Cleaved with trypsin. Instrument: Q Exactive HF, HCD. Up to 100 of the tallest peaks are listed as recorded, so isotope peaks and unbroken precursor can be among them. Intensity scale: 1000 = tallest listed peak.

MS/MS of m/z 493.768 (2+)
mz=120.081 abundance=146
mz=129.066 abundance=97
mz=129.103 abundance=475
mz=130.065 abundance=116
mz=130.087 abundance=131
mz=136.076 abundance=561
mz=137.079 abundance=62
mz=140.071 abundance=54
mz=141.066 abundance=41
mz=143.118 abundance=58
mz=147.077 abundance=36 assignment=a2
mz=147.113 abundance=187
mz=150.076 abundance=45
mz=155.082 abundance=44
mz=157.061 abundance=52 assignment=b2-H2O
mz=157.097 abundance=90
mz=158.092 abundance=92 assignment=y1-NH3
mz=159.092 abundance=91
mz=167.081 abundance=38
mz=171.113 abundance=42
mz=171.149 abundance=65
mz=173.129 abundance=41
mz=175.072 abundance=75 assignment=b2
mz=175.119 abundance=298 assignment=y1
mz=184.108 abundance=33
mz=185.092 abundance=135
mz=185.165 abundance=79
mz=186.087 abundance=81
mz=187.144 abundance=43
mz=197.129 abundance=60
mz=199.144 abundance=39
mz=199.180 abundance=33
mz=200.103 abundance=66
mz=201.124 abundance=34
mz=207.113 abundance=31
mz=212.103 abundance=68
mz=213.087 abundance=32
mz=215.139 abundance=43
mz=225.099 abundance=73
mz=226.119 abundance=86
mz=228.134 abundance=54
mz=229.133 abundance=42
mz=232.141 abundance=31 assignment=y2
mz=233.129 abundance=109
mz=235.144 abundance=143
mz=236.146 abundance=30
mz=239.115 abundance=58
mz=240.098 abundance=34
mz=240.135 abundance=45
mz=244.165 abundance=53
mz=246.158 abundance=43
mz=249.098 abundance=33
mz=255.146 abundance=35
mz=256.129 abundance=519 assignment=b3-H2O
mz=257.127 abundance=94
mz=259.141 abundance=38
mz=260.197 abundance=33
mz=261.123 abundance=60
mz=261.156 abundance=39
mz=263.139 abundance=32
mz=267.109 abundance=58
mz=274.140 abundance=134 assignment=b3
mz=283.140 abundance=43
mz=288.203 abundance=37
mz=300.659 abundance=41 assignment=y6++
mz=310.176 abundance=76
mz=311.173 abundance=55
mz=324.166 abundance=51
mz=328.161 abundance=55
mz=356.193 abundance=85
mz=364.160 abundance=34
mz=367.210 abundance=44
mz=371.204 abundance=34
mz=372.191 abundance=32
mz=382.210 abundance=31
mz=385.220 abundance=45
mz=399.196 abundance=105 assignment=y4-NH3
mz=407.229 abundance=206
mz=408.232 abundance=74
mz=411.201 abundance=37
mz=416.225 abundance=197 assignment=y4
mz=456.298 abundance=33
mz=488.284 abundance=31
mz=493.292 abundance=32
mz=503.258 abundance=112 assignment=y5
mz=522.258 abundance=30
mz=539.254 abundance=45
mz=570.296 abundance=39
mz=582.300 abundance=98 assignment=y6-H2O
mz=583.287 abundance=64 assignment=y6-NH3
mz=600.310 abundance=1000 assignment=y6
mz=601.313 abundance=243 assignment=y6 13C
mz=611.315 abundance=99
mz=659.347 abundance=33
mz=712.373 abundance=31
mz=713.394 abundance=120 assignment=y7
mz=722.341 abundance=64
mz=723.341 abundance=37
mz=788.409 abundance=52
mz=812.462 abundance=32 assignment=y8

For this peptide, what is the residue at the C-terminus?
Arginine, symbol R.

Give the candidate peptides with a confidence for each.
SSVLPSPSGR 99%

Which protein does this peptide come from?
Nuclear pore complex protein Nup214 (NUP214, P35658), residues 641 to 650.

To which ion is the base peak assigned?
The peak at m/z 600.310 is assigned to y6, which represents the last 6 residues (PSPSGR), charge 1+.

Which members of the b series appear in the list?
b2 and b3.